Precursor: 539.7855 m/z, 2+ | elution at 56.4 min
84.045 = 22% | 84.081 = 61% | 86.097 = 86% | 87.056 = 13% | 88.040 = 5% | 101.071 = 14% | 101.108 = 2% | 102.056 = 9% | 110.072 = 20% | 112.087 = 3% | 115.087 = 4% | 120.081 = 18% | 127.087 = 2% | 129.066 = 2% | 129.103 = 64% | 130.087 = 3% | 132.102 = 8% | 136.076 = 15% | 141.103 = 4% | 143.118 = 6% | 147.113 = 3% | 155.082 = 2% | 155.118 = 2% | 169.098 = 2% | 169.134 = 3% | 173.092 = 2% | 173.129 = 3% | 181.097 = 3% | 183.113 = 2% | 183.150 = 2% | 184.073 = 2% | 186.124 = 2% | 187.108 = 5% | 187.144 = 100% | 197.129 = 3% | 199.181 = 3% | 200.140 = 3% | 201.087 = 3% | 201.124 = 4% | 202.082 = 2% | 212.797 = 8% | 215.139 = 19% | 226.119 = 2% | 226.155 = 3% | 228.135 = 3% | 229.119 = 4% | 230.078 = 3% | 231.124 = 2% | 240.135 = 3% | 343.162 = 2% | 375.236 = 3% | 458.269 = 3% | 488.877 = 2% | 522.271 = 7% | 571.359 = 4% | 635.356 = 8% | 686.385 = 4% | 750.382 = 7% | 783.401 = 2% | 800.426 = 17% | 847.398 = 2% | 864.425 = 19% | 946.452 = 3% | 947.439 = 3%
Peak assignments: 375.236 -> y3 +TRV | 522.271 -> y4 +M(+15.99) | 635.356 -> y5 +I | 750.382 -> y6 +D | 864.425 -> y7 +N | 215.139 -> b2 +TL | 571.359 -> y5-CH4SO | 686.385 -> y6-CH4SO | 800.426 -> y7-CH4SO | 847.398 -> y7-NH3 | 197.129 -> b2-H2O | 187.144 -> a2 | 343.162 -> int(LND) | 86.097 -> imm L/I | 87.056 -> imm N | 88.040 -> imm D | 112.087 -> imm R-NH3
Peptide: TLNDIM(+15.99)TRV - 99%
Chemical formula: C44H79N13O16S
Theoretical neutral mass: 1077.5488 Da
Mass error: +7.0 ppm
Intensity explained: 47%
Source protein: Nuclear factor related to kappa-B-binding protein (NFRKB, Q6P4R8)
Organism: Homo sapiens
Order not shown by the fragments: T1-L2, T7-V9

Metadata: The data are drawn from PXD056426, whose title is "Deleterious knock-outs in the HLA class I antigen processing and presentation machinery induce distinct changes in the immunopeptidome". Material from Homo sapiens was analysed. Conditions of this sample: strain: HAP1; material: cultured cells; extract: HLA class I immunopeptides (W6/32 immunoprecipitation). No protease was used to prepare these peptides. Fragmentation by HCD; spectra measured on Q Exactive HF.